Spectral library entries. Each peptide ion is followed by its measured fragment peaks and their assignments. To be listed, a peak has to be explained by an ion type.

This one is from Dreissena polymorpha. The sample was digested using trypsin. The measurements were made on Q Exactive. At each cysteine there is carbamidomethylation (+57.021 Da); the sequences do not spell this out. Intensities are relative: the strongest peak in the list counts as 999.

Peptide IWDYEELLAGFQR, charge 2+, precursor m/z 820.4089
(120.081; 281) Imm-F
(136.076; 292) Imm-Y
(157.134; 62) internal-LA-CO
(158.092; 58) y1-NH3
(159.092; 412) Imm-W
(175.119; 362) y1
(185.128; 67) internal-LA
(215.139; 110) internal-EL-CO
(243.134; 28) internal-EL
(251.102; 93) internal-DY-CO
(265.118; 31) internal-YE-CO
(272.176; 435) a2
(276.132; 31) internal-FQ
(279.098; 60) internal-DY
(286.147; 94) y2-NH3
(293.113; 77) internal-YE
(300.172; 276) b2
(302.114; 251) internal-WD
(303.176; 68) y2
(372.178; 73) internal-EEL
(408.139; 75) internal-DYE
(415.198; 342) b3
(422.155; 63) internal-YEE
(450.244; 72) y3
(465.177; 26) internal-WDY
(490.238; 30) y4-NH3
(507.268; 459) y4
(537.182; 95) internal-DYEE
(578.306; 591) y5
(691.389; 506) y6
(804.474; 404) y7
(836.353; 60) b6
(933.517; 458) y8
(949.423; 33) b7
(1044.545; 67) y9-H2O
(1062.557; 454) y9
(1225.622; 553) y10
(1322.638; 27) y11-H2O
(1323.627; 95) y11-NH3
(1340.651; 999) y11
Confidence: firm, 99%

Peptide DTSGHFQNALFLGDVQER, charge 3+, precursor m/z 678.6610
(158.092; 78) y1-NH3
(175.119; 422) y1
(189.087; 63) a2
(217.082; 74) b2
(432.221; 85) y3
(479.705; 141) b9(2+)
(498.197; 83) b5
(531.289; 425) y4
(645.265; 88) b6
(646.315; 158) y5
(703.337; 999) y6
(773.313; 126) b7
(816.420; 412) y7
(887.359; 198) b8
(958.399; 478) b9
(963.492; 488) y8
(1071.489; 275) b10
(1076.566; 89) y9
Confidence: firm, 99%

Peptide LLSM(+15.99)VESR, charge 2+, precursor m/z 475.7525
(72.081; 110) Imm-V
(84.045; 40) Imm-E-H2O
(86.097; 999) Imm-L/I
(102.055; 19) Imm-E
(112.087; 15) Imm-R-NH3
(158.092; 42) y1-NH3
(173.129; 17) internal-LS-CO
(175.119; 155) y1
(199.180; 489) a2
(201.123; 38) internal-LS
(227.176; 99) b2
(235.074; 43) internal-SM(+15.99)
(244.140; 11) y2-H2O
(245.125; 13) y2-NH3
(262.150; 140) y2
(287.152; 16) y5-CH4SO(2+)
(314.206; 14) b3
(319.152; 12) y5(2+)
(330.670; 67) y6-CH4SO(2+)
(334.140; 11) internal-SM(+15.99)V
(362.667; 53) y6(2+)
(391.191; 60) y3
(410.202; 11) y7-H2O(2+)
(490.262; 137) y4
(573.298; 53) y5-CH4SO
(637.296; 50) y5
(660.330; 499) y6-CH4SO
(724.328; 264) y6
(837.407; 36) y7
Confidence: firm, 99%

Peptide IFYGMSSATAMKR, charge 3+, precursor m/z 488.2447
(104.053; 923) Imm-M
(120.081; 999) Imm-F
(129.113; 62) Imm-R
(136.076; 531) Imm-Y
(158.092; 68) y1-NH3
(175.119; 605) y1
(233.165; 370) a2
(261.159; 146) b2
(505.290; 71) y4
(606.340; 181) y5
(675.329; 713) y12(2+)
(677.376; 156) y6
(764.410; 179) y7
(786.362; 137) b7
(851.440; 367) y8
(982.489; 52) y9
(1039.498; 176) y10
Confidence: firm, 99%